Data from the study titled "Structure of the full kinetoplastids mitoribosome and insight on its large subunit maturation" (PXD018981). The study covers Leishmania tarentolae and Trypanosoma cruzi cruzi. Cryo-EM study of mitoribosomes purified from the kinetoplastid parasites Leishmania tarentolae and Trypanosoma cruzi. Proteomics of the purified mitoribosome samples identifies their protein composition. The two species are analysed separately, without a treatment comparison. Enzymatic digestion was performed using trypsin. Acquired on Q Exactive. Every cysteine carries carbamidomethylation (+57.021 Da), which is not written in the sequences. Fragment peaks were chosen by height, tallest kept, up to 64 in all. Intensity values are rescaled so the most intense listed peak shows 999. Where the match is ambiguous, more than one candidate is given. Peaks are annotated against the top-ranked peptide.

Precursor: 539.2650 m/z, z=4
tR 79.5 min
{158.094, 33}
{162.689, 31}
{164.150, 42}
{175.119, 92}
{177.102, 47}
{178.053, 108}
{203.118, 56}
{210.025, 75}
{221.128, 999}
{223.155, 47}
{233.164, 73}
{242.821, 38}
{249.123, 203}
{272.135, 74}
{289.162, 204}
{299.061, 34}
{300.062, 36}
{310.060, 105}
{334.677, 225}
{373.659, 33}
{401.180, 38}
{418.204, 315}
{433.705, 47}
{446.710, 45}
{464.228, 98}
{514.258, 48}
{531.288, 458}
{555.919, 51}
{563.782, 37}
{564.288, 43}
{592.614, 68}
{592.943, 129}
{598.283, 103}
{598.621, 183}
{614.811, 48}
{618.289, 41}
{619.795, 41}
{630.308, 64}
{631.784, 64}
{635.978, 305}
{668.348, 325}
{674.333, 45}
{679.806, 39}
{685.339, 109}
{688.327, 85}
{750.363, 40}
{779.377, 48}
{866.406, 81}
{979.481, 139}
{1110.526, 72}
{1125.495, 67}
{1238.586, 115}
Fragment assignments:
ion	m/z
y1-NH3	158.094
y1	175.119
a2	221.128
b2	249.123
y2-NH3	272.135
y2	289.162
y5 2+	334.677
y3-NH3	401.180
y3	418.204
y7 2+	464.228
y4-NH3	514.258
y4	531.288
y14 3+	598.283
y14 3+ isotope	598.621
y15 3+	635.978
y5	668.348
y6-NH3	779.377
Plausible peptides: {"TFIKDRYTSDMQHIENR": "confident, 99%"}
Modified residues: none; Monoisotopic mass: 2153.0324 Da; Precursor mass error: -0.7 ppm; Explained intensity: 63%; Backbone bonds with an ion: 8 of 16; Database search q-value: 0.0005; Precursor neutral mass: 2153.031 Da; Order taken from the database: T1-F2, K4-D10, M11-Q12